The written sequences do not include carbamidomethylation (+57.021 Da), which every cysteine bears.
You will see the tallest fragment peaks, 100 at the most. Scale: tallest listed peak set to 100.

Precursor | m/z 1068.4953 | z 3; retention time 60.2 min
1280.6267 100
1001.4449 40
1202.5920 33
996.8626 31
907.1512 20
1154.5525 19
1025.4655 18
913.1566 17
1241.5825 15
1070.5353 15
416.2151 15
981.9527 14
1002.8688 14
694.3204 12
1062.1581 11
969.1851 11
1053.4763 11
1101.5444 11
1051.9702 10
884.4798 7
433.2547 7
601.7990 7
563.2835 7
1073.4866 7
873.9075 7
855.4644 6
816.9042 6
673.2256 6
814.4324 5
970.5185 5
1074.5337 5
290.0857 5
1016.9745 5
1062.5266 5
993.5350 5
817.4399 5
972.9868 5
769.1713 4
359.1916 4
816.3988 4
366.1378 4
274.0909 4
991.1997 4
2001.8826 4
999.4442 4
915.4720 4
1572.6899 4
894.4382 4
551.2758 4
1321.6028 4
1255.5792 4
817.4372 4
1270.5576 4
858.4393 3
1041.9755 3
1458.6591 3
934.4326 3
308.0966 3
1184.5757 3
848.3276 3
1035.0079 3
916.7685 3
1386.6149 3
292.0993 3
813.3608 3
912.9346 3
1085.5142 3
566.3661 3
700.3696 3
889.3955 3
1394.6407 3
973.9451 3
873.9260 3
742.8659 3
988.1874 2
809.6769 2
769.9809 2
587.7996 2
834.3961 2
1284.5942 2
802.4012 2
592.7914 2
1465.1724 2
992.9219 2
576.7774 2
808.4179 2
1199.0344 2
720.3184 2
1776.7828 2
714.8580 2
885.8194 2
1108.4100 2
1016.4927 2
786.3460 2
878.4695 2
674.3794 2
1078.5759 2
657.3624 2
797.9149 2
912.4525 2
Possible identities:
- YLRPQEAGWTPQGFDSESPYSIMFGPDK, 0.99
PTMs: none | Molecular formula: C146H207N35O45S | Theoretical neutral mass: 3202.4706 Da | Error: -2.0 ppm | Bond coverage: 17 of 27 | Order not fixed by the main ion series: Y1-R3, P4-A7, P11-Q12, S16-E17, P19-Y20, P26-K28
Peak identities:
359.1916,y3
416.2151,y4
433.2547,b3
551.2758,b9++
563.2835,y5
592.7914,b10-H2O++
601.7990,b10++
694.3204,y6
742.8659,b13++
816.3988,b14++
816.9042,b14++ isotope
858.4393,b7
873.9075,b15++
894.4382,y8
915.4720,b8
981.9527,b17++
1001.4449,y18++
1025.4655,b18++
1051.9702,y19++
1101.5444,b9
1154.5525,y10
1184.5757,b10-H2O
1199.0344,b21++
1202.5920,b10
1241.5825,y11
1255.5792,b22++
1394.6407,b24++
1572.6899,y14
1776.7828,y16
2001.8826,y18

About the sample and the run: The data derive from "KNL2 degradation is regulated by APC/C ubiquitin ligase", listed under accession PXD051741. Species: Arabidopsis thaliana. Recorded for this sample: extract: IgG bead affinity purification, in-gel tryptic digest. enzyme=trypsin. Instrument = maXis.